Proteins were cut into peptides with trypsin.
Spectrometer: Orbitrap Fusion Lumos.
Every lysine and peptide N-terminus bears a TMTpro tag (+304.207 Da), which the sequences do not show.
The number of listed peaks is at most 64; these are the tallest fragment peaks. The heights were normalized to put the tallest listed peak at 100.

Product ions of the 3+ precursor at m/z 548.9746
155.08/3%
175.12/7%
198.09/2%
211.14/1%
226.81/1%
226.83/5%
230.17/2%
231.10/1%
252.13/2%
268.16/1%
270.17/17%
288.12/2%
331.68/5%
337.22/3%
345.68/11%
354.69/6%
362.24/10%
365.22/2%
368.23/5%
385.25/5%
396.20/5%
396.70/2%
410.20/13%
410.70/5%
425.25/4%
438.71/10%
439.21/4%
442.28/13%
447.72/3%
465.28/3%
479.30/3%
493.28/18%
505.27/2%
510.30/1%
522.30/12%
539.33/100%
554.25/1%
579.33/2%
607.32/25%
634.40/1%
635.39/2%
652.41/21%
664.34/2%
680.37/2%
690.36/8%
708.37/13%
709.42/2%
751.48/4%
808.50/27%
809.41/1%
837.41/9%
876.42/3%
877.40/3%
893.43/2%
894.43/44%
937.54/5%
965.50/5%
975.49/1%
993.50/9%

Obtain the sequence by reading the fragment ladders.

Precursor at m/z 548.9746 and 3+, hence neutral mass 1643.902 Da.

The y-ion series, read from the C-terminus, with a start of 19.018 (water plus a proton):
y1 175.12: +156.10 = R
y3 385.25: +210.13 = a gap, perhaps L/I + P
y4 442.28: +57.03 = G
y5 539.33: +97.05 = P
y6 652.41: +113.08 = L/I
y7 751.48: +99.07 = V
y8 808.50: +57.02 = G
y9 937.54: +129.04 = E
Beyond the last y ion, up to the whole peptide (MH+): 707.37 = an unread stretch

Series: b; read from: N-terminus; start: a proton (1.007):
b1 362.24: +361.23 = G with the terminal +304.21
b2 493.28: +131.04 = M
b3 607.32: +114.04 = N
b4 708.37: +101.05 = T
b5 837.41: +129.04 = E
b6 894.43: +57.02 = G
b7 993.50: +99.07 = V

The steps fix GMNTEGVLPG[210.13]R, where a mass stands for residues that they leave open. Any L could be I.

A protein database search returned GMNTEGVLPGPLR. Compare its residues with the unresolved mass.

Gap 210.13 -> PL (210.137)
Whole peptide: calculated 1643.899 Da, measured 1643.902.

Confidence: high, 99%
Identified fragments: y1 175.12, y3 385.25, y4 442.28, y5 539.33, y5 2+ 270.17, y6 652.41, y7 751.48, y8 808.50, y9 937.54, b1 362.24, b2 493.28, b3 607.32, b4 708.37, b5 837.41, b6 894.43, b7 993.50, y3-NH3 368.23, y4-NH3 425.25, y5-NH3 522.30, y6-NH3 635.39, b4-H2O 690.36, b6-H2O 876.42, b6-NH3 877.40, b7-H2O 975.49, a2 465.28, a3 579.33, a4 680.37, a5 809.41, a7 965.50, int. PG 155.08, int. LP 211.14, int. TE 231.10, int. PGP 252.13, int. LPG 268.16, int. TEG 288.12, int. LPGP 365.22